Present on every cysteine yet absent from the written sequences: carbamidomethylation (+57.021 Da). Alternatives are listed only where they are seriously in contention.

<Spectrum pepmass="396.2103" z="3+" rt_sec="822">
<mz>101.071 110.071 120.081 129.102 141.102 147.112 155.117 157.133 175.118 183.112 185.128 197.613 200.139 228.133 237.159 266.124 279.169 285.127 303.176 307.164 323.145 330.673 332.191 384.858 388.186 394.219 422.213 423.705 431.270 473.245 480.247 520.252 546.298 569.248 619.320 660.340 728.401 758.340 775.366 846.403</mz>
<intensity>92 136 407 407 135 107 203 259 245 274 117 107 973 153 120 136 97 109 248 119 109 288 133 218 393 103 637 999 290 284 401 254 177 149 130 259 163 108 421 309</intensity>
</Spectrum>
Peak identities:
mz,ion
175.118,y1 +R
303.176,y2 +Q
431.270,y3 +K
546.298,y4 +D
660.340,y5 +N
330.673,y5²⁺
775.366,y6 +D
388.186,y6²⁺
846.403,y7 +A
423.705,y7²⁺
480.247,y8²⁺ +L
228.133,b2 +NL
758.340,y6-NH3
200.139,a2
157.133,internal LA-CO
185.128,internal LA
101.071,immonium Q
Candidate peptides:
1. NLLADNDKQR (confidence 99%)
Modified residues: none; Formula: C48H83N17O18; Calculated mass: 1185.6102 Da; Explained intensity: 56%; From protein: Major antigen-like (LOC116302485, A0A6P8ILG1)

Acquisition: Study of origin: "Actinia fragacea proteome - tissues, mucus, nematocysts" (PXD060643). The sample was prepared from Actinia fragacea. Proteolysis: trypsin. These are HCD spectra acquired on Q Exactive HF.